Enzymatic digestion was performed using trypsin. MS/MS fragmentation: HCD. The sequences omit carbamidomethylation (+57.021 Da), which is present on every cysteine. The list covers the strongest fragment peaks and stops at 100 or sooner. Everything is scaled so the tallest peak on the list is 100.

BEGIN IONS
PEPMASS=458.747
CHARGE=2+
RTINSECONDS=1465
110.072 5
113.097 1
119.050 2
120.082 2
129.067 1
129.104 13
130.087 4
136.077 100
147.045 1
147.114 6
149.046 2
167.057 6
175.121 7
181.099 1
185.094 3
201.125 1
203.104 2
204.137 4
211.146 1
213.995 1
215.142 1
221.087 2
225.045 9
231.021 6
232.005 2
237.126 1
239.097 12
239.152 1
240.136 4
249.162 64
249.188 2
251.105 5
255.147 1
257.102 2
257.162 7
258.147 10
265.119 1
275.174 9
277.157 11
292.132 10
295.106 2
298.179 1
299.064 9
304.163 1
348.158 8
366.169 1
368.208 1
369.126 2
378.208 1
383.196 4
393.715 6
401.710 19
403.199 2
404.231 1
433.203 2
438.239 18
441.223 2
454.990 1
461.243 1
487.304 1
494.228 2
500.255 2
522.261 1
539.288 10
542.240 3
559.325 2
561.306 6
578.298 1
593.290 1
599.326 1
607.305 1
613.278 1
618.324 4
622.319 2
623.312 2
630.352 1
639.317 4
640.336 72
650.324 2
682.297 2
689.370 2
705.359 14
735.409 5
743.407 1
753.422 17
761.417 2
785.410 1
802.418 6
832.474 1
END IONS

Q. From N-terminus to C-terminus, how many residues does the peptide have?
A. Length: 7 residues.

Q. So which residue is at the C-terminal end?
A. K, that is, lysine.

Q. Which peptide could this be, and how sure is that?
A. YLTTYQK [confident]

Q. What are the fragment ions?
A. 147.114 -> y1+; 275.174 -> y2+; 438.239 -> y3+; 539.288 -> y4+; 640.336 -> y5+; 753.422 -> y6+; 277.157 -> b2+; 378.208 -> b3+; 129.104 -> y1-H2O+; 130.087 -> y1-NH3+; 257.162 -> y2-H2O+; 258.147 -> y2-NH3+; 522.261 -> y4-NH3+; 622.319 -> y5-H2O+; 623.312 -> y5-NH3+; 735.409 -> y6-H2O+; 368.208 -> y6-H2O++; 461.243 -> b4-H2O+; 249.162 -> a2+; 185.094 -> internal TT-H2O; 203.104 -> internal TT; 215.142 -> internal LT; 237.126 -> internal TY-CO; 265.119 -> internal TY; 292.132 -> internal YQ; 348.158 -> internal TTY-H2O; 366.169 -> internal TTY; 494.228 -> internal TTYQ; 136.077 -> imm Y

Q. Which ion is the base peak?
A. The annotation at m/z 136.077 is imm Y, which stands for the immonium ion of tyrosine.

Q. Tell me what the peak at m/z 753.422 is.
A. That peak, m/z 753.422, is y6+: the last 6 residues (LTTYQK), charge 1+.